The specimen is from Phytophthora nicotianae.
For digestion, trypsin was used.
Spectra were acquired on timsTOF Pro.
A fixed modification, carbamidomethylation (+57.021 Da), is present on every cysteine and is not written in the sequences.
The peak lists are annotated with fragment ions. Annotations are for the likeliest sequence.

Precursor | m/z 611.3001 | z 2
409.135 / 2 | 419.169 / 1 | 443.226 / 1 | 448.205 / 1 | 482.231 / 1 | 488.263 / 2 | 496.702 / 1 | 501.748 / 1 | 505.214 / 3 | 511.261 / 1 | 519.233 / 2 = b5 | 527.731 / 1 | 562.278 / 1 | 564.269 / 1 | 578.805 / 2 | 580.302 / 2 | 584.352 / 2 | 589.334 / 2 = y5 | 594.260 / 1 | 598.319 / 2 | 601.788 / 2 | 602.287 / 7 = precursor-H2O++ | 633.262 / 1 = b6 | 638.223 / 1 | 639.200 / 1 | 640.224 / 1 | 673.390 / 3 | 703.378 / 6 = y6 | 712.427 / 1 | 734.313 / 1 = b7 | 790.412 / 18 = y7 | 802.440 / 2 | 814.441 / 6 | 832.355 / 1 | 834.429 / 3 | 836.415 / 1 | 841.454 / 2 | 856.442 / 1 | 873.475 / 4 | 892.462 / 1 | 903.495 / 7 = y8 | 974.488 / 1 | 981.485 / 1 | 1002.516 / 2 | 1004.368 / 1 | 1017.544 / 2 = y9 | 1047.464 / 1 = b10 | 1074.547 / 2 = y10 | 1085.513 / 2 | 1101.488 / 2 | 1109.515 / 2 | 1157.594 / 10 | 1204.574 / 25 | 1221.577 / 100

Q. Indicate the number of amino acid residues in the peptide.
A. 11 amino acid residues.

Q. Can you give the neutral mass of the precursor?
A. It comes to 1220.586 Da, via (m/z − 1.00728) × 2.

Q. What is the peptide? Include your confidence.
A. M(+15.99)GNLSNTELAR, probability 0.99
Probably mixed in: M(+15.99)AEAELVQEGK (2+, m/z 610.80): y6 673.39 | y7 802.44 | y8 873.48 | y9 1002.52